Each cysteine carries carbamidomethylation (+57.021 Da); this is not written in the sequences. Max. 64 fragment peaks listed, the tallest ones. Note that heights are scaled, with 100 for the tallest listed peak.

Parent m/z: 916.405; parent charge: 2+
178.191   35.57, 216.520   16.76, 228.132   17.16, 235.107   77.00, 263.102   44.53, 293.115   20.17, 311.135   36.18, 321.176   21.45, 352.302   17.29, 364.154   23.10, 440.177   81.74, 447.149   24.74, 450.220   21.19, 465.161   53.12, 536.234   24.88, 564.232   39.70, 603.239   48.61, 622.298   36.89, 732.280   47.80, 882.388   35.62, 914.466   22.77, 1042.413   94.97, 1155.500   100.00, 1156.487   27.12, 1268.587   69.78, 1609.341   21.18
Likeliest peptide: DFSDVILCMEATESSK
Match confidence: 99%
Mods: only the fixed ones | Explained intensity: 61% | Backbone bonds with an ion: 9 of 15 | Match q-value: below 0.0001 | Precursor neutral mass: 1830.795 Da
What each peak is: {"y3": 321.176, "y4": 450.220, "y6": 622.298, "y8": 882.388, "y9": 1042.413, "y10": 1155.500, "y11": 1268.587, "b2": 263.102, "b4": 465.161, "b5": 564.232, "b4-H2O": 447.149, "a2": 235.107, "a5": 536.234}

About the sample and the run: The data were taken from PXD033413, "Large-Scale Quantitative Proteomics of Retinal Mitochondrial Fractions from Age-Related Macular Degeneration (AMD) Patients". The sample was prepared from Homo sapiens. Experimental condition: material: retinal pigment epithelium, organelle-enriched fraction; clinical group: no AMD (Minnesota Grading System stage 1). enzyme=trypsin. These spectra were measured on Orbitrap Fusion Lumos.